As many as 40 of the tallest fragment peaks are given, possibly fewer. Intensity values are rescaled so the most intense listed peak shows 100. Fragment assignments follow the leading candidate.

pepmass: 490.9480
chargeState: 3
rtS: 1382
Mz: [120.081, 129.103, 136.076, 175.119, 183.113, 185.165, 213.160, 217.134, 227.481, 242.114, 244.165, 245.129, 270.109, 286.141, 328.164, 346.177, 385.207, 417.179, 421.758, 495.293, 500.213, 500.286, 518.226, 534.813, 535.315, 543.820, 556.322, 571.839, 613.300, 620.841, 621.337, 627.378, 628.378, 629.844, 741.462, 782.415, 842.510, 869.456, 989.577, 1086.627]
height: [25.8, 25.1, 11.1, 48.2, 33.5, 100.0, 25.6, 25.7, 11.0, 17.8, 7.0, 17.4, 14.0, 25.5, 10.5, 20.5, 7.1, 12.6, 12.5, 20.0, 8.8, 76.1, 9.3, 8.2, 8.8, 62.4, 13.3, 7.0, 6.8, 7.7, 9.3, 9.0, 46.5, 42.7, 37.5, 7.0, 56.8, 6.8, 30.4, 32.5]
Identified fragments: [(175.119, "y(1)"), (500.286, "y(4)"), (628.378, "y(5)"), (741.462, "y(6)"), (842.510, "y(7)"), (421.758, "y(7)^2+"), (989.577, "y(8)"), (495.293, "y(8)^2+"), (1086.627, "y(9)"), (543.820, "y(9)^2+"), (629.844, "y(10)^2+"), (213.160, "b(2)"), (385.207, "b(3)"), (534.813, "b(9)^2+"), (620.841, "y(10)-H2O^2+"), (185.165, "a(2)"), (217.134, "internal-PF-CO"), (242.114, "internal-D[Carbamidomethyl]P-CO"), (245.129, "internal-PF"), (270.109, "internal-D[Carbamidomethyl]P"), (286.141, "internal-LD[Carbamidomethyl]"), (328.164, "internal-PFT-H2O"), (346.177, "internal-PFT"), (417.179, "internal-D[Carbamidomethyl]PF"), (518.226, "internal-D[Carbamidomethyl]PFT"), (120.081, "imm. F"), (535.315, "b(9)^2+ isotope"), (621.337, "y(10)-H2O^2+ isotope")]
Ranked matches:
  VLD[Carbamidomethyl]PFTIKPLDR | 90%
Chemical formula: C68H111N17O19
Calculated monoisotopic mass: 1469.8242 Da
Explained intensity: 85%
Bonds covered: 9 of 11
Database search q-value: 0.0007
Taxon: Homo sapiens
Neutral mass: 1469.822 Da

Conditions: Species of origin: Homo sapiens. The study asks how loss of the VHL E3 ligase drives clear cell renal cell carcinoma, and proposes that VHL binds the m6A demethylase FTO and acts as an adaptor for CK2 phosphorylation of FTO. Two proteomics runs are deposited, likely from interaction or phosphorylation analysis of cultured cells. The digesting enzyme was trypsin. Acquired on Q Exactive HF with HCD.